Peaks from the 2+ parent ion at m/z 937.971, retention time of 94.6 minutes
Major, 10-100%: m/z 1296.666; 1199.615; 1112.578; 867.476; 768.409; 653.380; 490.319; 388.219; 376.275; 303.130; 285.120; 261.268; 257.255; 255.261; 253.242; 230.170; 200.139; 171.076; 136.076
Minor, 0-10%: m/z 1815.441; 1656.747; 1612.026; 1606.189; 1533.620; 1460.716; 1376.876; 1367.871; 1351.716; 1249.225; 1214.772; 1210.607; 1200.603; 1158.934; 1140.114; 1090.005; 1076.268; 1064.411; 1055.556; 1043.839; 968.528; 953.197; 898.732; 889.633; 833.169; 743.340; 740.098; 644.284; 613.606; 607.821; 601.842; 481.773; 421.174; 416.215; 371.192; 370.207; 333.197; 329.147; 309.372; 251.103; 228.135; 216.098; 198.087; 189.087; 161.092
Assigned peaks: y10 1296.666 | y4 768.409 | b3 303.130 | y3 653.380 | intact tag 230.170 | b3-H2O 285.120 | NI-CO internal 200.139 | b2-H2O 171.076 | y9 1199.615 | y8 1112.578 | y2 490.319 | a4 388.219 | y1 376.275 | y5 867.476 | immonium Y 136.076 | b4 416.215 | b2 189.087 | y7 1055.556 | TN internal 216.098 | TN-H2O internal 198.087 | PSGS internal 329.147 | y6 968.528 | a2 161.092 | NI internal 228.135
Interpretation: STNIYPSGSTVDYNK[+229.1629]
Match probability: 0.99
Formula: C79[13C]4H128N19[15N]O29 | Theoretical neutral mass: 1873.9261 Da | Intensity explained: 61% | Source protein: Uncharacterized protein (MGAL_10B081996, A0A8B6C387) | Position in protein: 121-135 | Taxon: Mytilus galloprovincialis | Measured neutral mass: 1873.927 Da

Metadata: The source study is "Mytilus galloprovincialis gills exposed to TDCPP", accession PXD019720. Sample species: Mytilus galloprovincialis. Sample details: run type: fraction series; material: gills; mixed conditions: control, solvent control (acetone) and TDCPP 10 µg/L at 7 and 28 days; extract: high pH reversed-phase peptide fraction; fraction: fraction 2. The protease here was trypsin. MS/MS acquired on LTQ Orbitrap Elite.